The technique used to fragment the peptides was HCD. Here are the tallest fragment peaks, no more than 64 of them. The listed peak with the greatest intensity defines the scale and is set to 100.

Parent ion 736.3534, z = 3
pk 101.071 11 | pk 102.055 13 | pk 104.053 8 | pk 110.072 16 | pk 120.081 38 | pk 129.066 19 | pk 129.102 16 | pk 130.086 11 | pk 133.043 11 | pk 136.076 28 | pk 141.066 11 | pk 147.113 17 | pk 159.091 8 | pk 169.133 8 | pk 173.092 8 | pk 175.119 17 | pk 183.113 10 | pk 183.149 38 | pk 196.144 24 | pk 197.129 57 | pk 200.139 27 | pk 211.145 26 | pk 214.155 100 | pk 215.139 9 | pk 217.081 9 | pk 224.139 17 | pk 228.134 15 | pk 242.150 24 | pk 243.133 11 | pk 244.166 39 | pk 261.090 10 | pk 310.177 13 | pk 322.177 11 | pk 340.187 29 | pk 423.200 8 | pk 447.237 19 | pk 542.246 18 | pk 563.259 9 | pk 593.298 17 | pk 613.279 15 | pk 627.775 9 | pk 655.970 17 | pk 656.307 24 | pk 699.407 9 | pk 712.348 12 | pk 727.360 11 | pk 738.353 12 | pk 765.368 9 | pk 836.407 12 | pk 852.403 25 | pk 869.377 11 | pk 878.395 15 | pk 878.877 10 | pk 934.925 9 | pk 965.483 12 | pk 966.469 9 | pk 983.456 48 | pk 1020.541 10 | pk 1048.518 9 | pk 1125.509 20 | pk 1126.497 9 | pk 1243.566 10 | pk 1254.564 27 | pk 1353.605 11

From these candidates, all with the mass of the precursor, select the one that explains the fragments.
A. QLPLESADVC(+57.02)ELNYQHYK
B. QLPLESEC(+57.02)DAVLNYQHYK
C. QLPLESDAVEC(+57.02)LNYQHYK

The answer is C.

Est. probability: 99%
Assignments: y1 at 147.11, y2 at 310.18, y3 at 447.24, y5 at 738.35, y6 at 852.40, y7 at 965.48, y8 at 1125.51, y8++ at 563.26, y9 at 1254.56, y9++ at 627.78, y10 at 1353.61, y14++ at 878.40, y15++ at 934.93, y16++ at 983.46, y16+++ at 655.97, b2 at 242.15, y1-H2O at 129.10, y1-NH3 at 130.09, y14-H2O++ at 869.38, b2-H2O at 224.14, b3-NH3 at 322.18, b7-H2O at 765.37, b8-H2O at 836.41, a1 at 101.07, a2 at 214.16, int LP-CO at 183.15, int LN-CO at 200.14, int LP at 211.15, int LE-CO at 215.14, int ES at 217.08, int LN at 228.13, int LE at 243.13, int PLE at 340.19, int PLESD at 542.25, int PLESDA at 613.28, imm(E) at 102.06, imm(H) at 110.07, imm(C(cam)) at 133.04, imm(Y) at 136.08, y16+++ M+1 at 656.31